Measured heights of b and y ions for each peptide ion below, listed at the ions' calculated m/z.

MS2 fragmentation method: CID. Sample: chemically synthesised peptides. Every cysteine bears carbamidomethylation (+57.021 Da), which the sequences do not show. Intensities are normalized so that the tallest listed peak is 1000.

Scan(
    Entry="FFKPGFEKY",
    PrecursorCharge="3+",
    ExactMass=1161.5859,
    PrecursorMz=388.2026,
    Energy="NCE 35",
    mz=[508.266, 434.732, 740.361, 295.144, 491.263, 182.081, 439.219, 370.684, 293.647, 427.216, 362.694, 577.313, 310.176, 586.287, 643.309, 853.424, 423.239, 724.382, 322.158, 289.160, 868.456, 220.113, 155.592],
    intensity=[1000, 678, 250, 83, 54, 47, 45, 40, 40, 31, 21, 19, 18, 15, 14, 11, 8, 6, 5, 4, 1, 1, 1],
    assignment=["y8++", "y7++", "y6+", "b2+", "b8++", "y1+", "y3+", "y6++", "y4++", "b7++", "b6++", "b5+", "y2+", "y4+", "y5+", "b7+", "b3+", "b6+", "y5++", "b5++", "y7+", "y3++", "y2++"]
)

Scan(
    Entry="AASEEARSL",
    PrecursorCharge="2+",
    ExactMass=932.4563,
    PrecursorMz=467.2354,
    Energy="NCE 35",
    mz=[396.198, 791.389, 575.315, 446.272, 715.337, 375.235, 704.357, 219.134, 488.199, 802.369, 359.156, 401.688, 143.081, 431.717, 230.114, 559.236, 358.172, 862.427, 352.682, 288.161, 132.102],
    intensity=[1000, 582, 555, 406, 275, 221, 174, 160, 117, 112, 100, 92, 82, 81, 77, 73, 15, 11, 11, 10, 2],
    assignment=["y7++", "y7+", "y5+", "y4+", "b7+", "y3+", "y6+", "y2+", "b5+", "b8+", "b4+", "b8++", "b2+", "y8++", "b3+", "b6+", "b7++", "y8+", "y6++", "y5++", "y1+"]
)

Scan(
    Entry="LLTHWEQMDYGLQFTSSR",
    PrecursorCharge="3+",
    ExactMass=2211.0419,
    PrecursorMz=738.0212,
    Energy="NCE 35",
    mz=[597.299, 808.382, 725.358, 881.917, 687.811, 450.231, 895.463, 659.300, 349.183, 577.769, 975.956, 1154.530, 529.767, 838.442, 744.353, 1317.593, 1058.526, 1374.615, 908.462, 1019.472, 363.182, 874.391, 1487.699, 419.725, 1173.553, 520.255, 1039.503, 262.151, 780.404, 448.235, 651.361, 652.801, 587.280, 993.444, 454.735, 781.351, 1049.986, 299.153, 465.282, 1304.594, 227.175, 942.920, 328.223, 1615.757, 326.184, 233.145],
    intensity=[1000, 893, 819, 691, 648, 496, 478, 440, 324, 307, 272, 198, 198, 194, 193, 106, 106, 98, 96, 87, 84, 72, 72, 70, 69, 67, 63, 59, 58, 58, 52, 41, 33, 32, 25, 23, 17, 17, 16, 7, 6, 5, 4, 3, 2, 1],
    assignment=["y5+", "b13++", "y6+", "b14++", "b11++", "y4+", "y8+", "b10++", "y3+", "b9++", "b16++", "b9+", "y9++", "y7+", "b12++", "b10+", "y9+", "b11+", "b7+", "b17++", "y6++", "y14++", "b12+", "y7++", "y10+", "b8++", "b8+", "y2+", "b6+", "y8++", "b5+", "y11++", "y10++", "y16++", "b7++", "y13++", "y17++", "y5++", "b4+", "y11+", "b2+", "y15++", "b3+", "b13+", "b5++", "b4++"]
)

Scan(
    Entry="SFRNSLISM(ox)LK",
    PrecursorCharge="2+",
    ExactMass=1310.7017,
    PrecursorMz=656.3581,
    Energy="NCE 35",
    mz=[818.452, 494.264, 1165.603, 1052.519, 607.348, 705.368, 905.484, 921.507, 260.197, 407.232, 391.209, 505.252, 592.284, 583.305, 526.763, 539.308, 612.842, 720.432, 235.108, 461.257, 409.730, 807.464, 453.246, 404.236, 296.646, 353.188, 304.178, 1077.609],
    intensity=[1000, 578, 496, 424, 318, 294, 268, 263, 196, 136, 113, 103, 88, 83, 78, 63, 62, 61, 55, 50, 47, 38, 34, 28, 16, 13, 10, 9],
    assignment=["b7+", "y4+", "b10+", "b9+", "y5+", "b6+", "b8+", "y8+", "y2+", "y3+", "b3+", "b4+", "b5+", "b10++", "b9++", "y9++", "y10++", "y6+", "b2+", "y8++", "b7++", "y7+", "b8++", "y7++", "b5++", "b6++", "y5++", "y9+"]
)

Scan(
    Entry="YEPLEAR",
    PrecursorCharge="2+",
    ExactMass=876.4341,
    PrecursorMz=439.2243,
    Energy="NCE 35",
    mz=[293.113, 293.171, 585.336, 375.199, 488.283, 246.156, 632.293, 714.378, 390.166, 175.119, 703.330, 503.250],
    intensity=[1000, 1000, 994, 17, 13, 11, 10, 7, 6, 6, 5, 4],
    assignment=["b2+", "y5++", "y5+", "y3+", "y4+", "y2+", "b5+", "y6+", "b3+", "y1+", "b6+", "b4+"]
)

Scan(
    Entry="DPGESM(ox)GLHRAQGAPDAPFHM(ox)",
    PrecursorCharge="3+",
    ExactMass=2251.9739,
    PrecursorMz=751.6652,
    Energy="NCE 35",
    mz=[818.363, 958.409, 618.270, 760.849, 733.297, 712.323, 830.350, 853.881, 725.836, 648.294, 547.233, 657.306, 690.240, 810.889, 676.804, 548.746, 303.112, 803.324, 940.383, 633.218, 486.183, 584.264, 399.151, 992.444, 782.378, 450.181, 415.679, 1020.954, 1157.504, 1069.481, 270.108, 901.387, 1423.638, 579.256, 367.152, 451.197, 479.708, 1086.467, 274.120, 1167.521, 1635.718, 213.087, 1295.580, 470.695, 1096.484, 1520.691, 1313.606],
    intensity=[1000, 912, 738, 553, 546, 491, 323, 304, 285, 238, 234, 222, 169, 155, 145, 131, 130, 122, 116, 105, 98, 87, 81, 78, 64, 60, 55, 53, 52, 48, 43, 39, 26, 26, 25, 24, 22, 22, 14, 13, 11, 8, 8, 6, 3, 3, 2],
    assignment=["b16++", "y9+", "y5+", "b15++", "y6+", "b14++", "y7+", "b17++", "y13++", "b12++", "y4+", "y12++", "b7+", "y15++", "b13++", "b10++", "y2+", "b8+", "b9+", "b6+", "b5+", "b11++", "b4+", "y18++", "y14++", "y3+", "y7++", "y19++", "y11+", "y20++", "b3+", "y8+", "b14+", "y11++", "y6++", "y8++", "y9++", "y10+", "y4++", "b11+", "b16+", "b2+", "b12+", "b9++", "b10+", "b15+", "y12+"]
)

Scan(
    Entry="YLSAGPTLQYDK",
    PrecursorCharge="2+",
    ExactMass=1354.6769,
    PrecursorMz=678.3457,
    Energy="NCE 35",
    mz=[1079.537, 921.468, 864.446, 992.505, 277.155, 553.262, 425.203, 492.245, 364.187, 931.488, 666.346, 803.430, 596.814, 1209.579, 435.224, 1094.552, 262.140, 767.393, 1192.621, 690.346, 496.756, 589.298, 384.200, 432.727],
    intensity=[1000, 762, 580, 289, 253, 134, 122, 111, 110, 59, 44, 43, 42, 40, 39, 30, 27, 23, 21, 11, 8, 3, 1, 1],
    assignment=["y10+", "y8+", "y7+", "y9+", "b2+", "y4+", "y3+", "b5+", "b3+", "b9+", "y5+", "b8+", "y11++", "b11+", "b4+", "b10+", "y2+", "y6+", "y11+", "b7+", "y9++", "b6+", "y6++", "y7++"]
)

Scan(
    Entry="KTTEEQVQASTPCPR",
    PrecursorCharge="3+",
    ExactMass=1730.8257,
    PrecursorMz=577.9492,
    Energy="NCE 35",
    mz=[529.255, 508.253, 508.256, 602.296, 717.335, 717.341, 572.282, 551.772, 472.738, 788.372, 630.303, 265.131, 458.719, 816.410, 408.709, 359.171, 359.174, 730.838, 944.468, 589.283, 432.202, 394.690, 272.172, 1203.585, 1015.499, 1015.505, 916.431, 701.325, 460.240, 636.804, 315.655, 650.823, 779.364, 802.373, 331.198, 230.150, 1102.537, 295.145, 175.119, 1143.557],
    intensity=[1000, 527, 527, 359, 294, 294, 249, 208, 152, 125, 123, 114, 112, 105, 54, 40, 40, 37, 33, 31, 29, 29, 28, 27, 26, 26, 25, 19, 18, 14, 13, 13, 10, 9, 8, 7, 6, 5, 3, 2],
    assignment=["y4+", "y9++", "b9++", "b11++", "y6+", "b6+", "y10++", "b10++", "b8++", "y7+", "y5+", "y4++", "y8++", "b7+", "b7++", "y6++", "b6++", "b13++", "b8+", "b5+", "y3+", "y7++", "y2+", "b11+", "y9+", "b9+", "y8+", "y12++", "b4+", "y11++", "y5++", "b12++", "b14++", "y14++", "b3+", "b2+", "b10+", "b5++", "y1+", "y10+"]
)

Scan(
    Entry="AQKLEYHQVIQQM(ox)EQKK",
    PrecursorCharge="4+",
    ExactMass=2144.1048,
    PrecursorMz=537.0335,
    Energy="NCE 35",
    mz=[606.645, 638.340, 525.936, 570.325, 499.756, 574.311, 471.582, 435.727, 669.862, 549.291, 524.776, 909.464, 852.922, 733.388, 733.891, 200.103, 679.344, 605.833, 788.401, 706.869, 807.403, 807.409, 568.951, 441.282, 870.447, 404.205, 404.224, 935.461, 935.959, 446.910, 871.930, 468.234, 403.266, 275.208, 328.198, 489.597, 340.176, 624.309, 1048.546, 581.623, 367.198, 202.137, 425.896, 227.120, 383.210, 312.492, 269.806, 350.187, 1147.614, 333.507, 1210.658, 290.820, 998.505, 1097.574, 532.309, 1037.541, 221.145, 1338.716, 1000.007],
    intensity=[1000, 967, 598, 547, 446, 442, 391, 317, 304, 294, 291, 273, 266, 236, 236, 236, 217, 199, 197, 150, 132, 132, 128, 113, 104, 98, 98, 98, 98, 85, 78, 73, 65, 64, 51, 47, 46, 43, 34, 30, 28, 25, 21, 19, 16, 14, 13, 12, 10, 9, 8, 7, 6, 5, 5, 5, 4, 2, 2],
    assignment=["y14+++", "y10++", "y12+++", "b5+", "b8++", "y9++", "y11+++", "b7++", "b11++", "b9++", "y8++", "y14++", "y13++", "b6+", "b12++", "b2+", "y5+", "b10++", "y12++", "y11++", "y6+", "b13++", "y13+++", "b4+", "b7+", "y6++", "b10+++", "y7+", "b15++", "b11+++", "b14++", "y7++", "y3+", "y2+", "b3+", "b12+++", "y5++", "b15+++", "y8+", "b14+++", "b6++", "y3++", "y10+++", "y5+++", "y9+++", "y7+++", "y6+++", "y8+++", "y9+", "b8+++", "b10+", "b7+++", "b8+", "b9+", "y4+", "y16++", "b4++", "b11+", "b16++"]
)

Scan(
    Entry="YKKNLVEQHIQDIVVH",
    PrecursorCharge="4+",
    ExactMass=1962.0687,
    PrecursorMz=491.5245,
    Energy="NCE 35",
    mz=[854.973, 600.676, 570.812, 805.438, 609.317, 658.852, 557.977, 582.325, 373.732, 710.383, 748.896, 156.077, 461.258, 412.237, 627.354, 537.295, 480.767, 499.600, 354.214, 467.298, 380.877, 544.796, 255.145, 418.572, 438.253, 439.570, 603.340, 823.467, 647.388, 292.166, 292.504, 355.695, 324.197, 477.265, 534.303, 715.394, 420.261, 772.415, 960.526, 746.456, 691.383, 515.279, 502.282, 267.655, 234.152, 335.191, 875.499, 363.533, 836.462, 140.758, 1003.557, 1429.780, 1140.616, 1088.585],
    intensity=[1000, 933, 874, 563, 542, 432, 419, 365, 334, 302, 271, 269, 243, 241, 221, 220, 173, 170, 154, 150, 130, 124, 123, 119, 115, 99, 92, 81, 76, 64, 64, 60, 56, 47, 42, 36, 36, 36, 33, 28, 19, 19, 18, 13, 11, 4, 4, 3, 3, 2, 2, 1, 1, 1],
    assignment=["b14++", "y15+++", "b9++", "b13++", "y10++", "y11++", "y14+++", "y5+", "b6++", "y6+", "b12++", "y1+", "b11+++", "y7++", "b10++", "b13+++", "y8++", "b12+++", "y3+", "y4+", "b9+++", "y9++", "y2+", "b10+++", "b7++", "y11+++", "b15+++", "y7+", "b5+", "b2+", "b7+++", "y6++", "b5++", "y12+++", "b4+", "y12++", "b3+", "y13++", "y8+", "b6+", "b11++", "y13+++", "b8++", "b4++", "y4++", "b8+++", "b7+", "y9+++", "y14++", "b3+++", "b8+", "y12+", "b9+", "y9+"]
)

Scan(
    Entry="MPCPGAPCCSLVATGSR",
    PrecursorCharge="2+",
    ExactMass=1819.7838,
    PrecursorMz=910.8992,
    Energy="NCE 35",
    mz=[1207.556, 716.837, 796.853, 1432.667, 614.242, 389.131, 845.379, 491.257, 1330.541, 604.282, 1592.698, 871.326, 1278.593, 790.442, 1110.503, 1231.473, 1401.578, 950.472, 543.205, 420.220, 1335.614, 590.326, 703.410, 711.295, 639.800, 486.184, 1118.389, 319.172, 668.311, 1502.626, 1031.357, 395.725, 1559.647, 262.151, 1646.679],
    intensity=[1000, 527, 505, 461, 211, 139, 124, 115, 98, 84, 80, 76, 64, 63, 53, 48, 46, 42, 38, 38, 37, 35, 28, 24, 23, 23, 13, 12, 10, 9, 8, 5, 4, 3, 2],
    assignment=["y11+", "y14++", "y15++", "y14+", "b6+", "b3+", "y16++", "y5+", "b12+", "y11++", "y15+", "b8+", "y12+", "y8+", "y10+", "b11+", "b13+", "y9+", "b5+", "y4+", "y13+", "y6+", "y7+", "b7+", "y12++", "b4+", "b10+", "y3+", "y13++", "b14+", "b9+", "y8++", "b15+", "y2+", "b16+"]
)

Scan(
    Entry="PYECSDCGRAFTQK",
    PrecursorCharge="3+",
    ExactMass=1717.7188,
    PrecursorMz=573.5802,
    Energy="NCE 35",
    mz=[729.809, 811.340, 665.287, 484.243, 752.256, 261.123, 786.814, 541.756, 585.272, 390.166, 722.785, 550.197, 672.261, 563.208, 967.478, 598.727, 262.147, 594.325, 523.287, 637.229, 404.227, 376.219, 275.171, 912.286, 807.447, 969.308, 750.426, 1125.409, 1343.514, 1196.446, 1169.537, 1329.567, 1444.562, 1082.505],
    intensity=[1000, 591, 311, 232, 110, 106, 90, 71, 67, 62, 50, 48, 28, 28, 27, 23, 19, 17, 11, 11, 11, 10, 7, 6, 5, 5, 4, 4, 4, 3, 3, 2, 2, 1],
    assignment=["y12++", "y13++", "y11++", "y8++", "b6+", "b2+", "b13++", "y9++", "y10++", "b3+", "b12++", "b4+", "b11++", "b9++", "y8+", "b10++", "y4++", "y5+", "y4+", "b5+", "y7++", "y3+", "y2+", "b7+", "y7+", "b8+", "y6+", "b9+", "b11+", "b10+", "y10+", "y11+", "b12+", "y9+"]
)

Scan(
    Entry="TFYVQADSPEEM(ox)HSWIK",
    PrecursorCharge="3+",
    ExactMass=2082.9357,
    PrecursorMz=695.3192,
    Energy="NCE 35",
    mz=[918.417, 836.885, 787.351, 630.290, 249.123, 412.187, 687.803, 723.322, 511.255, 639.314, 776.325, 586.774, 473.726, 538.247, 817.403, 533.308, 969.422, 1075.488, 946.445, 825.378, 670.367, 409.205, 446.276, 1259.573, 912.410, 912.880, 991.951, 335.687, 710.351, 1009.463, 1172.541, 267.158, 260.197, 1138.505, 1445.637, 1573.695],
    intensity=[1000, 314, 249, 95, 85, 83, 74, 69, 43, 36, 26, 19, 18, 18, 17, 16, 16, 16, 15, 14, 14, 13, 13, 13, 12, 12, 12, 10, 9, 8, 8, 6, 4, 3, 3, 1],
    assignment=["y15++", "y14++", "y13++", "y10++", "b2+", "b3+", "y11++", "y12++", "b4+", "b5+", "b13++", "y9++", "y7++", "y8++", "y6+", "y4+", "b16++", "y8+", "y7+", "b7+", "y5+", "y6++", "y3+", "y10+", "b8+", "b15++", "y16++", "y5++", "b6+", "b9+", "y9+", "y4++", "y2+", "b10+", "y12+", "y13+"]
)